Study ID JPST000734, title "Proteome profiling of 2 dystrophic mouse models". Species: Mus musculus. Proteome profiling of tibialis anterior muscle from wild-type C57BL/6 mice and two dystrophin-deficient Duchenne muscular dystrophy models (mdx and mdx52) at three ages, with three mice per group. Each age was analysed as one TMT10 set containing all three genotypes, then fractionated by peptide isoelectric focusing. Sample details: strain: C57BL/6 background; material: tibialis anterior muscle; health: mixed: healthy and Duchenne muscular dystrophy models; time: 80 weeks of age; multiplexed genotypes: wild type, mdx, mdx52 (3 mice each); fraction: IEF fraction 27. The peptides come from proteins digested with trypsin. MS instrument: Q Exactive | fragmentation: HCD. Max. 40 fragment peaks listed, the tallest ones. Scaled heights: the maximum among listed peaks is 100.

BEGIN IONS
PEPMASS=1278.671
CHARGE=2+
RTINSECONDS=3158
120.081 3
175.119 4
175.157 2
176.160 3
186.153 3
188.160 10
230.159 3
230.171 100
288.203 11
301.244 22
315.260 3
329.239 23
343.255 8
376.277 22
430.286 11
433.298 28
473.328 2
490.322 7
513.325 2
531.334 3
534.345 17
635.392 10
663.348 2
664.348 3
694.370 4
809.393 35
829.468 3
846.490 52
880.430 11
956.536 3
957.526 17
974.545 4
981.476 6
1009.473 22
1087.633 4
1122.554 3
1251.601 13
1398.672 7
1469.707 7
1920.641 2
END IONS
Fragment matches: y1 376.277 | y2 433.298 | y3 534.345 | y4 635.392 | y6 846.490 | y7 974.545 | y8 1087.633 | b1 329.239 | b2 430.286 | b3 531.334 | b4 694.370 | b5 809.393 | b6 880.430 | b7 1009.473 | b8 1122.554 | b9 1251.601 | b10 1398.672 | b11 1469.707 | y6-NH3 829.468 | y7-H2O 956.536 | y7-NH3 957.526 | b3-H2O 513.325 | a1 301.244 | a7 981.476 | F immonium 120.081 | whole tag 230.171
Assignment: (tmt)-VTTM(diox)DAELEFAIQPNTTGK(tmt), 0.90
PTMs: a TMT 6/10/11-plex tag on the N-terminus, dioxidation on M4 and a TMT 6/10/11-plex tag on K19 | Monoisotopic mass: 2555.3195 Da | Explained intensity: 87% | Cleavages seen: 17 of 18 | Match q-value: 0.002 | Observed mass: 2555.327 Da